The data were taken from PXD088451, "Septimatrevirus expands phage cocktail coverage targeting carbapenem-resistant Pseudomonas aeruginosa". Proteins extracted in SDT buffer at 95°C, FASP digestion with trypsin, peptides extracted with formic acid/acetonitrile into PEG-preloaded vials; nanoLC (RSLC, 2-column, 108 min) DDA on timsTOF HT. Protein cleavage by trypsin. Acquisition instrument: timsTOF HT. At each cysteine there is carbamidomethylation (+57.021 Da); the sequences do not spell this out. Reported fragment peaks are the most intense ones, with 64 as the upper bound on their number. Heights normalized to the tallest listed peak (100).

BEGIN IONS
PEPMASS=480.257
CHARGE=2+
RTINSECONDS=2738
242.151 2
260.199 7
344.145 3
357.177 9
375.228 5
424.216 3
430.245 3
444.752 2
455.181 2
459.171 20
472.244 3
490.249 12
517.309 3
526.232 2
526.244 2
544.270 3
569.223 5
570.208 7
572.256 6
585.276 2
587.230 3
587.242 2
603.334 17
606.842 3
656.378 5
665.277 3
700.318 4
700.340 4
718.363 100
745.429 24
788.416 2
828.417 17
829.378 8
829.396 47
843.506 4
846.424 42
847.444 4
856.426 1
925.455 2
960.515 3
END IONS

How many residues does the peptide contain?
8 residues.

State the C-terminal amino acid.
Residue: lysine (K).

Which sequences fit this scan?
  LQDLDDIK [secure]

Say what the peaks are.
[(242.151, "b2"), (260.199, "y2"), (344.145, "int(DLD)"), (357.177, "b3"), (375.228, "y3"), (459.171, "int(DLDD)"), (472.244, "y4-H2O"), (490.249, "y4"), (585.276, "b5"), (603.334, "y5"), (700.318, "b6"), (700.340, "y6-H2O"), (718.363, "y6"), (828.417, "y7-H2O"), (829.396, "y7-NH3"), (846.424, "y7")]

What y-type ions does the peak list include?
y2, y3, y4, y5, y6 and y7.